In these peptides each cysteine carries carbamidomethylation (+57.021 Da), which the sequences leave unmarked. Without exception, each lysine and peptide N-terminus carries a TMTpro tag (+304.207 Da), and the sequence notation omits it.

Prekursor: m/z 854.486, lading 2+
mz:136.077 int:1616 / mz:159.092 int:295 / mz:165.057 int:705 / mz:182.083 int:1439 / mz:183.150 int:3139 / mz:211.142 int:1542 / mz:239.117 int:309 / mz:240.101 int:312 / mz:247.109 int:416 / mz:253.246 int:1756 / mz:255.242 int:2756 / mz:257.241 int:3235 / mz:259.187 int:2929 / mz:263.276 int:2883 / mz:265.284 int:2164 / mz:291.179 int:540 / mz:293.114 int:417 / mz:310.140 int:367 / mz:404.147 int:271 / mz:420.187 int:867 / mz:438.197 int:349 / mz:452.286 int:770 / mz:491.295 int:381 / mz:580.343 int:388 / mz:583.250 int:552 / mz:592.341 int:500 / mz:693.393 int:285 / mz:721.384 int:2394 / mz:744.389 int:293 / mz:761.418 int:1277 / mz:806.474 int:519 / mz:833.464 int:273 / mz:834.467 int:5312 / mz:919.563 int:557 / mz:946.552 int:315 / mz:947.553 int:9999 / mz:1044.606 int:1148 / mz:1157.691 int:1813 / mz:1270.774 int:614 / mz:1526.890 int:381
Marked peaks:
| m/z | ion |
|---|---|
| 182.083 | y1 |
| 310.140 | y2 |
| 438.197 | y3 |
| 761.418 | y6 |
| 491.295 | b1 |
| 592.341 | b2 |
| 721.384 | b3 |
| 834.467 | b4 |
| 947.553 | b5 |
| 1044.606 | b6 |
| 1157.691 | b7 |
| 1270.774 | b8 |
| 1526.890 | b10 |
| 293.114 | y2-NH3 |
| 420.187 | y3-H2O |
| 744.389 | y6-NH3 |
| 693.393 | a3 |
| 806.474 | a4 |
| 919.563 | a5 |
| 452.286 | int. PLIQ |
| 580.343 | int. PLIQQ |
| 136.077 | imm(Y) |
| 159.092 | imm(W) |
Proposed sequence: WTELLPLIQQY 0.99
Chemical formula: C76[13C]7H127N15[15N]2O21
Theoretical neutral mass: 1706.9568 Da
Matched intensity: 57%
Bond coverage: 10 of 10
Species: Cricetulus griseus
Peptide ends: one end was not made by the enzyme

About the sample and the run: The sample was prepared from Cricetulus griseus. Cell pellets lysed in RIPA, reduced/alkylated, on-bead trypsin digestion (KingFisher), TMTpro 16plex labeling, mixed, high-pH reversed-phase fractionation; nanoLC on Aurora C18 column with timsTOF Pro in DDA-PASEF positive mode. Conditions of this sample: run type: fraction series; strain: CHO-K1 GS; material: cells; extract: tryptic peptides, high pH reversed-phase fraction; fraction: fraction 4. The sample was digested using trypsin. Spectra from timsTOF Pro.